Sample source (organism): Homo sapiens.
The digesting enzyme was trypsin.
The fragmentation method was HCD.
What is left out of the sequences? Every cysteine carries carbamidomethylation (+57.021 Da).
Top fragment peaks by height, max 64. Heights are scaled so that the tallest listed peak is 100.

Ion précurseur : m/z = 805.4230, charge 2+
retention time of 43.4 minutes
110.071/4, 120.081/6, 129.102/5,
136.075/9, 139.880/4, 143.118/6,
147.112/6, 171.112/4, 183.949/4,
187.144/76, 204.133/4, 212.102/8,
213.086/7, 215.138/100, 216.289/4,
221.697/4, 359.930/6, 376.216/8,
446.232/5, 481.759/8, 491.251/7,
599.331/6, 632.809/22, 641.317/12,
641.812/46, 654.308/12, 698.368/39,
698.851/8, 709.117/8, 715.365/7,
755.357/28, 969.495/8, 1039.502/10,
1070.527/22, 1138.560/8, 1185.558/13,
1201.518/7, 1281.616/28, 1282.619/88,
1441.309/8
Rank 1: TLLPN[+0.9840]TTLTYDTQK, 90%
Modifications: deamidation on N5
Error: +4.2 ppm
Explained intensity: 69%
Cleavages seen: 10 of 13
Protein's organism: Homo sapiens
Measured neutral mass: 1608.831 Da
Stretches of unproven order: T1-L2, T7-L8, T12-Q13
Labelled peaks: 129.10 = y1-H2O | 136.08 = imm. Y | 147.11 = y1 | 187.14 = a2 | 213.09 = int PN[+0.9840] | 215.14 = b2 | 376.22 = y3 | 491.25 = y4 | 632.81 = y11-H2O²⁺ | 641.81 = y11²⁺ | 654.31 = y5 | 755.36 = y6 | 969.50 = y8 | 1070.53 = y9 | 1185.56 = y10 | 1282.62 = y11